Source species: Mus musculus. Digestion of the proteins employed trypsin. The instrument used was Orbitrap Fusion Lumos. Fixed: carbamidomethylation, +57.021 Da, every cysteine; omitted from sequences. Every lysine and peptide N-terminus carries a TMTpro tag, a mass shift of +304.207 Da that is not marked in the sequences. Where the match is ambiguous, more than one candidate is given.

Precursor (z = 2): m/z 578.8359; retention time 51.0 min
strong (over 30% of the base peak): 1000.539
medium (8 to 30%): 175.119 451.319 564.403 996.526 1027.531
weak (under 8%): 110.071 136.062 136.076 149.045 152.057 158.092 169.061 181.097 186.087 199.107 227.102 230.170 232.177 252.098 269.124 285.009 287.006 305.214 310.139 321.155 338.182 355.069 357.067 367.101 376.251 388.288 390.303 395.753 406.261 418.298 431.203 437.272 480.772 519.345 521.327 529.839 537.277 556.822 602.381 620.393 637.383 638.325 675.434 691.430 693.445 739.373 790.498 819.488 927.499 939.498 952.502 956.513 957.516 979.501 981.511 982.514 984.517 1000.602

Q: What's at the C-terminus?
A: That is arginine (R).

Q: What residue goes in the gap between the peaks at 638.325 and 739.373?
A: Here the gap is 101.048, a match for threonine (T) with its residue mass of 101.048.

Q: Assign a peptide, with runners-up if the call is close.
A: LTTAQYR
Match probability: 99%

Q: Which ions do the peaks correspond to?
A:
immonium Y: 136.076
y1-NH3: 158.092
y1: 175.119
intact tag: 305.214
y2-NH3: 321.155
y2: 338.182
a1: 390.303
b1: 418.298
b2: 519.345
y4: 537.277
b3-H2O: 602.381
b3: 620.393
y5: 638.325
b4: 691.430
y6: 739.373
b5: 819.488

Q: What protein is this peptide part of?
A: Isoform 2 of Prolyl 4-hydroxylase subunit alpha-1 (P4ha1, Q60715-2), residues 373 to 379; number of other genes with the same peptide: 1.

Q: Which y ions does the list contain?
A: y1, y2, y4, y5 and y6.